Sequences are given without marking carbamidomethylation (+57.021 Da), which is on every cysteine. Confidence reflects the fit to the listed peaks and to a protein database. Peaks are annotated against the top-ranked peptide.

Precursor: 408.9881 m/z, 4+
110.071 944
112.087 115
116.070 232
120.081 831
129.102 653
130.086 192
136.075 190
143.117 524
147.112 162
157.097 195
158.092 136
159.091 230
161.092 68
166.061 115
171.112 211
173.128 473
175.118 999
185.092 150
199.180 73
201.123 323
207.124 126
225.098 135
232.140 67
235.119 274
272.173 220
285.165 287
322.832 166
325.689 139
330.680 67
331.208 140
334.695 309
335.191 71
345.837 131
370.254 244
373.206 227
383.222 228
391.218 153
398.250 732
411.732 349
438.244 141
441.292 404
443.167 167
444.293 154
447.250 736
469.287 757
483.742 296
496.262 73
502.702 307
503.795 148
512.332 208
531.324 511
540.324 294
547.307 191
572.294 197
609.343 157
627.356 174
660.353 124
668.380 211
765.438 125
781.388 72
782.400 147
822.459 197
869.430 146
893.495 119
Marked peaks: 175.118 is y1 +R; 232.140 is y2 +G; 331.208 is y3 +V; 444.293 is y4 +I; 531.324 is y5 +S; 668.380 is y6 +H; 334.695 is y6++; 765.438 is y7 +P; 383.222 is y7++; 822.459 is y8 +G; 411.732 is y8++; 893.495 is y9 +A; 447.250 is y9++; 503.795 is y10++ +L; 547.307 is y11++ +S; 285.165 is b3 +RAG; 398.250 is b4 +L; 469.287 is b5 +A; 540.324 is b6 +A; 627.356 is b7 +S; 158.092 is y1-NH3; 325.689 is y6-H2O++; 438.244 is y9-H2O++; 609.343 is b7-H2O; 370.254 is a4; 441.292 is a5; 512.332 is a6; 129.102 is int. VG-CO; 143.117 is int. GL-CO; 157.097 is int. VG; 171.112 is int. GL; 173.128 is int. SL-CO; 201.123 is int. SL; 207.124 is int. PH-CO; 225.098 is int. HS; 235.119 is int. PH; 110.071 is immonium H; 112.087 is immonium R-NH3
Sequence: RAGLAASLAGPHSIVGR (99%)
Monoisotopic mass: 1631.9220 Da | Mass error: +0.8 ppm | Backbone bonds with an ion: 14 of 16 | Organism: Homo sapiens | Order taken from the database: R1-G3

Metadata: The analysed material came from Homo sapiens. Conditions of this sample: material: urine; clinical group: healthy; extract: protein fraction (ultrafiltration retentate, digested); fraction: fraction 7-9; method: LC-MS/MS, Q Exactive. Ions fragmented via HCD.